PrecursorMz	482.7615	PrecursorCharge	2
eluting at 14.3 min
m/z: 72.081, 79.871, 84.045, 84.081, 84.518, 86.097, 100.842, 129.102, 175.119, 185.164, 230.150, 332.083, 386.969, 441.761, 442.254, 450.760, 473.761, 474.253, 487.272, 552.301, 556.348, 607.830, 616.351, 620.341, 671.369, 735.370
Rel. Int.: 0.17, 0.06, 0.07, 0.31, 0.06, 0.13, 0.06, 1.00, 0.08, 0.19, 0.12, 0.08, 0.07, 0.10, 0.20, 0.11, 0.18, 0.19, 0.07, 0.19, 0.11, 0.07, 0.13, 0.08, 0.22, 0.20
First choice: TKDGIVGM[Oxidation]K (confidence 90%)
Mods: oxidation on M8; Molecular formula: C40H73N11O14S; Calculated mass: 963.5059 Da; Mass error: +2.6 ppm; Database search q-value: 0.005; Source protein: Probable cytosol aminopeptidase (pepA, A0ABN3ZFQ5); Residues: 274-282; Species: Bacillus atrophaeus; Measured neutral mass: 963.508 Da; Residues the ladder does not order: T1-K2, G4-G7, M8-K9
Ion assignments:
- y6, 620.341
- y7, 735.370
- b2, 230.150
- b7, 671.369
- y1-H2O, 129.102
- y6-CH4SO, 556.348
- precursor-CH4SO++, 450.760
- precursor-H2O++, 473.761
- precursor-NH3++, 474.253
- immonium V, 72.081
- immonium K-NH3, 84.081
- immonium L/I, 86.097

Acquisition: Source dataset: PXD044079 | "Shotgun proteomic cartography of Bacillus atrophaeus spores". Sample source (organism): Bacillus atrophaeus ATCC 9372. Sample details: strain: ATCC 9372; material: spores; extract: SDS-PAGE single band, trypsin digest. Peptides were generated by digestion with trypsin. Spectra from Q Exactive HF.